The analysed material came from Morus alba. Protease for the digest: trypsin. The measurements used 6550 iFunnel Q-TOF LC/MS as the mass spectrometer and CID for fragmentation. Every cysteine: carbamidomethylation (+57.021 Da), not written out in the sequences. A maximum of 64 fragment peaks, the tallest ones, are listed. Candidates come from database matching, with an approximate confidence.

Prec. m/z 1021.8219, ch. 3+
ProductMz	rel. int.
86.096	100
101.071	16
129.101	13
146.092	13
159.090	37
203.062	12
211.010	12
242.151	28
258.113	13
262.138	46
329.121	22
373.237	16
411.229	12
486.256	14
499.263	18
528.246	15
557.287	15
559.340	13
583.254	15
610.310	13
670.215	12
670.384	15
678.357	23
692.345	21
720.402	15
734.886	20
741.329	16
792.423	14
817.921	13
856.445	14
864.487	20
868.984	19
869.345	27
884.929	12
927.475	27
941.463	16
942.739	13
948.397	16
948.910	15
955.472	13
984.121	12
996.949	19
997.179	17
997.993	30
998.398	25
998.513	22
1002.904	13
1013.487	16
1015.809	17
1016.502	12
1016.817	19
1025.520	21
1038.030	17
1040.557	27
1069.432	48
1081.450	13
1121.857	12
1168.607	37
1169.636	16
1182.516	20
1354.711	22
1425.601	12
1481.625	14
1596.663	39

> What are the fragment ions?
y2 (262.138); y7 (869.345); y8 (998.398); y9 (1069.432); y10 (1182.516); y13 (1481.625); y13++ (741.329); y14 (1596.663); b4 (486.256); b5 (557.287); b6 (670.384); b8 (856.445); b9 (927.475); b10 (1040.557); b11 (1168.607); b12 (1354.711); b17++ (941.463); b18++ (997.993); y1-H2O (129.101); y10-NH3++ (583.254); prec-H2O+++ (1015.809); int(IQ) (242.151); int(AIQW) (499.263); imm(L/I) (86.096); imm(Q) (101.071); imm(W) (159.090)

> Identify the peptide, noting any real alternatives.
  KIEDAIDAAIQWLDGNQLAESDEFEDK, probability 99%

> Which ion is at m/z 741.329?
That's y13++ at m/z 741.329, in other words the last 13 residues (GNQLAESDEFEDK), charge 2+.

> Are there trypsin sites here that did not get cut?
Cleavage was missed after K1, for a total of 1.